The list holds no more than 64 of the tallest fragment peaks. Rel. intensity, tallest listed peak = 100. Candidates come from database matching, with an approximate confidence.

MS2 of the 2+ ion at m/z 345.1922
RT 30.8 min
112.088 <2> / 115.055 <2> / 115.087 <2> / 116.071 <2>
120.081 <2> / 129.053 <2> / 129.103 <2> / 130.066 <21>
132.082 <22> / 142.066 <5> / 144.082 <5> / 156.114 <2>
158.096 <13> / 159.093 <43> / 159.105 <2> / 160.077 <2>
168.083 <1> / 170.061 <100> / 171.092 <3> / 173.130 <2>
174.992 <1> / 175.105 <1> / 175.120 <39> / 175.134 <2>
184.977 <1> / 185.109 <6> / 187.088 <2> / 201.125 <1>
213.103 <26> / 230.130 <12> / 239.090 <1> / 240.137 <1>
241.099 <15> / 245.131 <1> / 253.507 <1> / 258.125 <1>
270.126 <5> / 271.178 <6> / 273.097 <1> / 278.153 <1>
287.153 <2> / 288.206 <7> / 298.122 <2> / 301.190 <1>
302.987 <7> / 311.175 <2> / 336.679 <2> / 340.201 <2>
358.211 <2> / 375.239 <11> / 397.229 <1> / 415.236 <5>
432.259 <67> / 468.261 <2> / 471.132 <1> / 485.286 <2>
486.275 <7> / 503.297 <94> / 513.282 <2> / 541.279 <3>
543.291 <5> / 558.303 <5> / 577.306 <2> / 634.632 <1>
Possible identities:
1. WAGSLR 0.99
Mods: none | Molecular formula: C31H48N10O8 | Intensity explained: 53% | Bonds covered: 5 of 5 | From protein: Neuralized-like protein 4 (NEURL4, Q96JN8) | Residues: 967-972 | Species: Homo sapiens | Measured neutral mass: 688.370 Da | Order not shown by the fragments: none
What each peak is:
112.088 <2> imm R-NH3 / 115.055 <2> unknown / 115.087 <2> unknown / 116.071 <2> unknown
120.081 <2> unknown / 129.053 <2> unknown / 129.103 <2> unknown / 130.066 <21> unknown
132.082 <22> unknown / 142.066 <5> unknown / 144.082 <5> unknown / 156.114 <2> unknown
158.096 <13> y1-NH3 / 159.093 <43> imm W / 159.105 <2> unknown / 160.077 <2> unknown
168.083 <1> unknown / 170.061 <100> unknown / 171.092 <3> unknown / 173.130 <2> SL-CO internal
174.992 <1> unknown / 175.105 <1> unknown / 175.120 <39> y1 / 175.134 <2> unknown
184.977 <1> unknown / 185.109 <6> unknown / 187.088 <2> unknown / 201.125 <1> SL internal
213.103 <26> unknown / 230.130 <12> a2 / 239.090 <1> unknown / 240.137 <1> unknown
241.099 <15> unknown / 245.131 <1> unknown / 253.507 <1> unknown / 258.125 <1> b2
270.126 <5> unknown / 271.178 <6> y2-NH3 / 273.097 <1> unknown / 278.153 <1> unknown
287.153 <2> a3 / 288.206 <7> y2 / 298.122 <2> unknown / 301.190 <1> unknown
302.987 <7> unknown / 311.175 <2> unknown / 336.679 <2> precursor-NH3^2 / 340.201 <2> unknown
358.211 <2> y3-NH3 / 375.239 <11> y3 / 397.229 <1> unknown / 415.236 <5> y4-NH3
432.259 <67> y4 / 468.261 <2> unknown / 471.132 <1> unknown / 485.286 <2> y5-H2O
486.275 <7> y5-NH3 / 503.297 <94> y5 / 513.282 <2> unknown / 541.279 <3> unknown
543.291 <5> unknown / 558.303 <5> unknown / 577.306 <2> unknown / 634.632 <1> unknown

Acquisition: Sample source (organism): Homo sapiens. The protease here was trypsin. The spectra were recorded with HCD fragmentation.